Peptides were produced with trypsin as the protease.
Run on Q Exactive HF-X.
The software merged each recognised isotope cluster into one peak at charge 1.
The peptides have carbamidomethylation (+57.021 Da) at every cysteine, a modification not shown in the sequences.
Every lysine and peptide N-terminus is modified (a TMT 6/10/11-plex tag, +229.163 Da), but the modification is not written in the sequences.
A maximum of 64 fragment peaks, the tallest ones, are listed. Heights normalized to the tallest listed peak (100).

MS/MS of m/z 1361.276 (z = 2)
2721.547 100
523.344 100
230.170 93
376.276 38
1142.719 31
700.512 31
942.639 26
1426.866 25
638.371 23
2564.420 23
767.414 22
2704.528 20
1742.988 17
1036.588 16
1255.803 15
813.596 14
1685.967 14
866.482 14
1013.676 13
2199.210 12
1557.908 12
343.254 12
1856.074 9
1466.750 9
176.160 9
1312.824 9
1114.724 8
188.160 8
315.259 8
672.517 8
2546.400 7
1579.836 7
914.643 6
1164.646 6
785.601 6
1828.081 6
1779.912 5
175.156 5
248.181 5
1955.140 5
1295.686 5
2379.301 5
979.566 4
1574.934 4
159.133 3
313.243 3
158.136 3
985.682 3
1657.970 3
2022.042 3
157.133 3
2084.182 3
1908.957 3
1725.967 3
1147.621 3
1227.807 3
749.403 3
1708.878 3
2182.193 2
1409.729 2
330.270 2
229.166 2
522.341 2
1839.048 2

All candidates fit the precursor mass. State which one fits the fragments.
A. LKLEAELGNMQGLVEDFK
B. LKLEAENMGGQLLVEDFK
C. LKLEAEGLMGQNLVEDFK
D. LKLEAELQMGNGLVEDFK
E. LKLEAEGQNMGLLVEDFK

Candidate A. b and y ions that find a matching peak: 33 for A, 23 for B, 25 for C, 27 for D and 23 for E.

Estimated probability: 99%
Annotated peaks: 376.276 y1, 523.344 y2, 638.371 y3, 767.414 y4, 866.482 y5, 979.566 y6, 1036.588 y7, 1164.646 y8, 1295.686 y9, 1409.729 y10, 1466.750 y11, 1579.836 y12, 1708.878 y13, 1779.912 y14, 1908.957 y15, 2022.042 y16, 2379.301 y17, 343.254 b1, 700.512 b2, 813.596 b3, 942.639 b4, 1013.676 b5, 1142.719 b6, 1255.803 b7, 1312.824 b8, 1426.866 b9, 1557.908 b10, 1685.967 b11, 1742.988 b12, 1856.074 b13, 1955.140 b14, 2084.182 b15, 2199.210 b16, 749.403 y4-H2O, 1147.621 y8-NH3, 1725.967 b12-NH3, 1839.048 b13-NH3, 2182.193 b16-NH3, 315.259 a1, 672.517 a2, 785.601 a3, 914.643 a4, 985.682 a5, 1114.724 a6, 1227.807 a7, 1657.970 a11, 1828.081 a13, 2721.547 precursor, 230.170 tag ion